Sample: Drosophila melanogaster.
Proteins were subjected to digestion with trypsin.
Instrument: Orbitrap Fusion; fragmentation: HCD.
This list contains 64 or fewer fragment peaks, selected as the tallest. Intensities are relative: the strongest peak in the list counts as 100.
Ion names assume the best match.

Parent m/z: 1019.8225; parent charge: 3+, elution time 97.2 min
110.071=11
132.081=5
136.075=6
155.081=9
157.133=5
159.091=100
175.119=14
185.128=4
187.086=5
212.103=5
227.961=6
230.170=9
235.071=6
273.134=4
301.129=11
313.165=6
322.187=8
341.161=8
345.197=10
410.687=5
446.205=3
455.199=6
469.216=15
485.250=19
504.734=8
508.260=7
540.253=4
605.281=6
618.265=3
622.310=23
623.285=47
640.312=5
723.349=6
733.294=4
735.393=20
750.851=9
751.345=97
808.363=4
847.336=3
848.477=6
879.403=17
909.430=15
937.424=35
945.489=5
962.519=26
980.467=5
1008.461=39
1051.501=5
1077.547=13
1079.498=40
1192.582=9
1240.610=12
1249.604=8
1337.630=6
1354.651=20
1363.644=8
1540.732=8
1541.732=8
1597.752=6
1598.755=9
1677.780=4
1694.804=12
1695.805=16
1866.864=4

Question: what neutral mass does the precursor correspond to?
The m/z less the proton mass (1.00728), all multiplied by 3, is 3056.446 Da.

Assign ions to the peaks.
175.119 y1 +R | 322.187 y2 +F | 485.250 y3 +Y | 622.310 y4 +H | 735.393 y5 +L | 848.477 y6 +I | 962.519 y7 +N | 1077.547 y8 +D | 1240.610 y9 +Y | 1354.651 y10 +N | 1540.732 y11 +W | 1597.752 y12 +G | 1694.804 y13 +P | 345.197 b1 +[+229.1629]-D | 508.260 b2 +Y | 623.285 b3 +D | 751.345 b4 +Q | 937.424 b5 +W | 1008.461 b6 +A | 1079.498 b7 +A | 1192.582 b8 +L | 1249.604 b9 +G | 1363.644 b10 +N | 945.489 y7-NH3 | 1337.630 y10-NH3 | 1677.780 y13-NH3 | 605.281 b3-H2O | 723.349 a4 | 909.430 a5 | 980.467 a6 | 1051.501 a7 | 155.081 int PG | 157.133 int AL-CO | 185.128 int AL | 212.103 int NP | 273.134 int WN-CO | 301.129 int WN | 341.161 int PGW | 618.265 int PGWNY | 733.294 int PGWNYD | 110.071 immonium H | 136.075 immonium Y | 159.091 immonium W | 230.170 whole tag | 1541.732 y11 13C | 1598.755 y12 13C | 1695.805 y13 13C

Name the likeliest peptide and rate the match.
[+229.1629]-DYDQWAALGNPGWNYDNILHYFR
Confidence: confident

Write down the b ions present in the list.
b1, b2, b3, b4, b5, b6, b7, b8, b9 and b10.

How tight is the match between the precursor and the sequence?
The calculated m/z is 1019.8209, so the error is +1.6 ppm.

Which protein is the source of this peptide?
MIP10762p (CG12398-RA, C6SV17), residues 162 to 184; the same sequence is also encoded elsewhere (other genes: 1).